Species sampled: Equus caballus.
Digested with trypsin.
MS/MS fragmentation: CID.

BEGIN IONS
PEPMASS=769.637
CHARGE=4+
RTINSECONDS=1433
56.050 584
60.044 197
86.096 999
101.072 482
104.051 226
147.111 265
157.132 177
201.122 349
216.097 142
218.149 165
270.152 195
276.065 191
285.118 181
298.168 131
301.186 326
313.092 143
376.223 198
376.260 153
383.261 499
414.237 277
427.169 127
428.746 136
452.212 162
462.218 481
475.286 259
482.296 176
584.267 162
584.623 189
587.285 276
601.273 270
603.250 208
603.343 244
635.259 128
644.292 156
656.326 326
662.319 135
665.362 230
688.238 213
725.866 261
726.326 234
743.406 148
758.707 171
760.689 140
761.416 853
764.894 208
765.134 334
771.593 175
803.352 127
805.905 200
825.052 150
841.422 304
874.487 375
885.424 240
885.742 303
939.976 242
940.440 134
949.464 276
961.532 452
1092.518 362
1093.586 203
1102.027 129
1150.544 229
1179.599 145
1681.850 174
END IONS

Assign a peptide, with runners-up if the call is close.
1) C(+57.02)DNSHKTPFISPLLASQSMSIGTQVGTAK: 99%

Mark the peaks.
60.044 -> imm S, 86.096 -> imm L/I, 101.072 -> imm Q, 104.051 -> imm M, 147.111 -> y1, 201.122 -> y2-NH3, 216.097 -> internal-SQ, 218.149 -> y2, 276.065 -> b2, 301.186 -> y3-H2O, 376.223 -> y4, 428.746 -> y9-H2O 2+, 462.218 -> b12 3+, 475.286 -> y5, 482.296 -> internal-PLLAS, 603.343 -> y6, 644.292 -> b11 2+, 743.406 -> y8-H2O, 761.416 -> y8, 765.134 -> precursor-H2O 4+, 805.905 -> b14 2+, 825.052 -> b23 3+, 841.422 -> b15 2+, 874.487 -> y9, 939.976 -> b17-H2O 2+, 940.440 -> b17-NH3 2+, 961.532 -> y10, 1092.518 -> b20-H2O 2+, 1179.599 -> y12, 1681.850 -> b15

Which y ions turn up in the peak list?
y1, y2, y4, y5, y6, y8, y9, y10 and y12.

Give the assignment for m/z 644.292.
The signal at m/z 644.292 corresponds to b11 2+, namely the first 11 residues (CDNSHKTPFIS), charge 2+.

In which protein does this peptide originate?
Acrosin-binding protein (ACRBP, A0A9L0R2I4), residues 529 to 557.

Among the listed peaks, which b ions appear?
b2, b11, b12, b14, b15 and b23.